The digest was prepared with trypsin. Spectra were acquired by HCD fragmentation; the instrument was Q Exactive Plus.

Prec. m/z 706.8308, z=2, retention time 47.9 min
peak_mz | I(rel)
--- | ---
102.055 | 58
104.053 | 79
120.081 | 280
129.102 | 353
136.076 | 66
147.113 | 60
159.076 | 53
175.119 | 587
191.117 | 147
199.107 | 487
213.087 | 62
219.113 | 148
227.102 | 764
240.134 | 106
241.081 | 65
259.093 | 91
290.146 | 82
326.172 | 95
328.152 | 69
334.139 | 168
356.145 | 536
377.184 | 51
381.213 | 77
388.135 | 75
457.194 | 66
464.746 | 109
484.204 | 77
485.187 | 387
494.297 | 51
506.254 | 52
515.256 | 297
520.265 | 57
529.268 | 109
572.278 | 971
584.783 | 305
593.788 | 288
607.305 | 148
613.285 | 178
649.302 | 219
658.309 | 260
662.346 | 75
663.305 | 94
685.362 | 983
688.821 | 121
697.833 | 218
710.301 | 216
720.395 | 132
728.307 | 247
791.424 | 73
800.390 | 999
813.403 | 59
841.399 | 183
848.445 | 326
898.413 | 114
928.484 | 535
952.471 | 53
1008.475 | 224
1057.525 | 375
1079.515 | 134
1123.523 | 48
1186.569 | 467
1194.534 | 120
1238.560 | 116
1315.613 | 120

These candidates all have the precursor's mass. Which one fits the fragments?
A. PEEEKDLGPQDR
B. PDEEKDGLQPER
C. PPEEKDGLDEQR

Answer: A

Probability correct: 90%
Assignments: y1 at 175.12, y2 at 290.15, y4 at 515.26, y5 at 572.28, y6 at 685.36, y7 at 800.39, y8 at 928.48, y8^2 at 464.75, y9 at 1057.53, y9^2 at 529.27, y10 at 1186.57, y10^2 at 593.79, y11 at 1315.61, y11^2 at 658.31, b2 at 227.10, b3 at 356.15, b4 at 485.19, b5 at 613.29, b6 at 728.31, b7 at 841.40, b8 at 898.41, b10 at 1123.52, b11 at 1238.56, y9-H2O^2 at 520.27, y10-H2O^2 at 584.78, y11-H2O^2 at 649.30, b6-H2O at 710.30, a2 at 199.11, a3 at 328.15, a4 at 457.19, a7 at 813.40, prec-H2O^2 at 697.83, int EE-H2O at 241.08, int EE at 259.09, int EEE at 388.14, immonium E at 102.06